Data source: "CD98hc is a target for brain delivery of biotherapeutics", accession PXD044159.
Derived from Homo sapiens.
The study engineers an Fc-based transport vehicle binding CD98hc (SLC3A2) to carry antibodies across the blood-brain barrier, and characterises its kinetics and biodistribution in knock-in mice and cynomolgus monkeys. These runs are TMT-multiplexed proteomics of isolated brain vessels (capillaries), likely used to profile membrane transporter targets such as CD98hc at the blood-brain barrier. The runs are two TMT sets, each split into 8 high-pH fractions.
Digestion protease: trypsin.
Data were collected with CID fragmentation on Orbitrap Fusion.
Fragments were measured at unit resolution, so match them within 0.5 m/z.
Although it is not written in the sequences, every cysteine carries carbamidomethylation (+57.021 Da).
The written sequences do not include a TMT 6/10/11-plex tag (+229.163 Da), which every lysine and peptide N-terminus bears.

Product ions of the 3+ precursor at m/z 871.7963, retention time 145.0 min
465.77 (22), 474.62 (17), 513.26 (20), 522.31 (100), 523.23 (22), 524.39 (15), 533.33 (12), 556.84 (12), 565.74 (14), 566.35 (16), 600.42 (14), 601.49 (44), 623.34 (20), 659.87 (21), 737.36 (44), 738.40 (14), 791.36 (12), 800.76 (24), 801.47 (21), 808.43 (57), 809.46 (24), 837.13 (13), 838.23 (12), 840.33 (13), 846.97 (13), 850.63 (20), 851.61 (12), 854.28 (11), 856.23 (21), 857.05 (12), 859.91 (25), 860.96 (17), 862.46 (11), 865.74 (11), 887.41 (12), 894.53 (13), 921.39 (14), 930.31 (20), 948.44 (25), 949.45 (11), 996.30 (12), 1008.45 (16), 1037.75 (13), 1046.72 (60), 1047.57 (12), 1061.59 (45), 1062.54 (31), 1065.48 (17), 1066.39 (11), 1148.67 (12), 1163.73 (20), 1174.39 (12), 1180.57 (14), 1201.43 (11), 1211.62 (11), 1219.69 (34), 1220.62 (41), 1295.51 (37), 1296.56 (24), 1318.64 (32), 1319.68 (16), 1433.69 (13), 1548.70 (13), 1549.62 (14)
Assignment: LGLSFNSISAVDN[Deamidated]GSLANTPHLR
Confidence: 0.99
Calculated mass: 2612.3761 Da | Explained intensity: 68% | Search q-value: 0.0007 | Source protein: Decorin (DCN, P07585) | Taxon: Homo sapiens | Precursor neutral mass: 2612.367 Da
Peak labels:
ion	m/z
y4	522.31
b19²⁺	1046.72
y7	808.43
b8	1061.59
y6	737.36
b22²⁺	1220.62
y12	1295.51
b10	1219.69
b11	1318.64
b8 isotope	1062.54
b7	948.44
y7 isotope	809.46
y12 isotope	1296.56
y4 isotope	523.23
b11²⁺	659.87
y5	623.34
b3	513.26
b21²⁺	1163.73
y10	1065.48
y9	1008.45
b11 isotope	1319.68
b4	600.42
b13 isotope	1549.62
y6 isotope	738.40
y8	921.39
y11	1180.57
b12	1433.69
b19-H2O²⁺	1037.75
b13	1548.70
b15²⁺	846.97
b16-H2O²⁺	894.53
b18²⁺	996.30
b9	1148.67
y10²⁺	533.33
y7-NH3	791.36
p-H2O³⁺	865.74
y10 isotope	1066.39
b7 isotope	949.45